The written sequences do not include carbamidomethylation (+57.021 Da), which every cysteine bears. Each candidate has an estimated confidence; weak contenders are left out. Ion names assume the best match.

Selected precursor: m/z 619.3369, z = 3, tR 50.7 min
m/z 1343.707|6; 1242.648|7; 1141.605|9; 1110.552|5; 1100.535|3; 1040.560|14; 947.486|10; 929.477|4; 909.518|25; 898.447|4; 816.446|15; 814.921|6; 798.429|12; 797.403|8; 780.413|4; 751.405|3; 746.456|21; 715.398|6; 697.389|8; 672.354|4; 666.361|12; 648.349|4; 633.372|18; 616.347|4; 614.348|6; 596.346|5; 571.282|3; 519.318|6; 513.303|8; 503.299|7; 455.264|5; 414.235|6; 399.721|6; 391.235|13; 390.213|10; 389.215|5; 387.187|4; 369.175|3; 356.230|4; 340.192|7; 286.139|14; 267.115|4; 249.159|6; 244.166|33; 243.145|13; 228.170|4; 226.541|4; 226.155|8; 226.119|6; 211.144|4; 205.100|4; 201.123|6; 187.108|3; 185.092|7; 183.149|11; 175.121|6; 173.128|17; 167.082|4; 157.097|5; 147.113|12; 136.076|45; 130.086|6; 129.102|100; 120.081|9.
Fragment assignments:
ion	m/z
y1	147.113
y2	244.166
y3	391.235
y5	633.372
y6	746.456
y7	909.518
y7^2	455.264
y8	1040.560
y9	1141.605
y10	1242.648
y11	1343.707
y11^2	672.354
y14^2	814.921
b2	228.170
b4	414.235
b5	513.303
b6	614.348
b7	715.398
b8	816.446
b9	947.486
b10	1110.552
y1-H2O	129.102
y1-NH3	130.086
y2-H2O	226.155
y5-NH3	616.347
b2-NH3	211.144
b7-H2O	697.389
b8-H2O	798.429
b8-H2O^2	399.721
b9-H2O	929.477
internal VT-CO	173.128
internal VT	201.123
internal NK	243.145
internal VAD	286.139
internal INK	356.230
internal ADVT	387.187
internal NKF	390.213
internal INKF	503.299
imm F	120.081
imm Y	136.076
Best match: KVADVTTTMYINKFPK (confidence 99%)
Modifications: none | Calculated mass: 1854.9914 Da | Precursor error: -1.3 ppm | Share of listed intensity explained: 80% | Organism: Fervidobacterium pennivorans | Neutral mass: 1854.989 Da | Stretches of unproven order: K1-V2, A3-D4, N12-K13

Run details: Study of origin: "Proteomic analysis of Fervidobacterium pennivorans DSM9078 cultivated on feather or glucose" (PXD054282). Material from Fervidobacterium pennivorans DSM 9078 was analysed. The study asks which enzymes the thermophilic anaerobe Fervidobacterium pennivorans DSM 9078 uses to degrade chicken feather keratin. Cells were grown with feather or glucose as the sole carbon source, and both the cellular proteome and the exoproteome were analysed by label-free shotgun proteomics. Sample conditions: strain: DSM 9078; genome: CP003260. Cleaved with trypsin. The measurements were made on Orbitrap Exploris 480.